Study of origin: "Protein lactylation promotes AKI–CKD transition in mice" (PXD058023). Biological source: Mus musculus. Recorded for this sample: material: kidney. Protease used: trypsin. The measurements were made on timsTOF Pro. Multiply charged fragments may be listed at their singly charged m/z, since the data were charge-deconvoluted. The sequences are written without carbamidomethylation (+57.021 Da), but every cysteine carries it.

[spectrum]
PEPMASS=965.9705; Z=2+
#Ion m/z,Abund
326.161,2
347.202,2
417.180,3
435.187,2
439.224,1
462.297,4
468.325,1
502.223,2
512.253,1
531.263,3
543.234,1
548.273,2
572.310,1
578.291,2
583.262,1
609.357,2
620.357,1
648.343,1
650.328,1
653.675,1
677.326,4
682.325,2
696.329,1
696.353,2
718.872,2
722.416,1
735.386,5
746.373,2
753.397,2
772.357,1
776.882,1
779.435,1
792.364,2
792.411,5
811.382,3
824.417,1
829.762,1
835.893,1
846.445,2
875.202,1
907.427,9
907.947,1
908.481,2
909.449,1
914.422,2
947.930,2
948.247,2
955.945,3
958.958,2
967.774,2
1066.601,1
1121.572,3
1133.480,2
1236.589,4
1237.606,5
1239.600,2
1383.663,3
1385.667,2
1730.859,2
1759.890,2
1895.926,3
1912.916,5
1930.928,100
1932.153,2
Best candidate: EAFSLFDK(hib)DGDGTITTK
Estimated confidence: 0.90
PTMs: hydroxyisobutyrylation on K8 | Monoisotopic mass: 1929.9208 Da | Cleavages seen: 10 of 16 | Precursor neutral mass: 1929.926 Da
Marked peaks: b4-H2O at 417.180 | b4 at 435.187 | y4 at 462.297 | b5 at 548.273 | y6 at 620.357 | b6-H2O at 677.326 | y7 at 735.386 | b7-H2O at 792.364 | y8 at 792.411 | y9 at 907.427 | y10 at 1121.572 | y11 at 1236.589 | y12 at 1383.663 | y15 at 1730.859 | p at 1930.928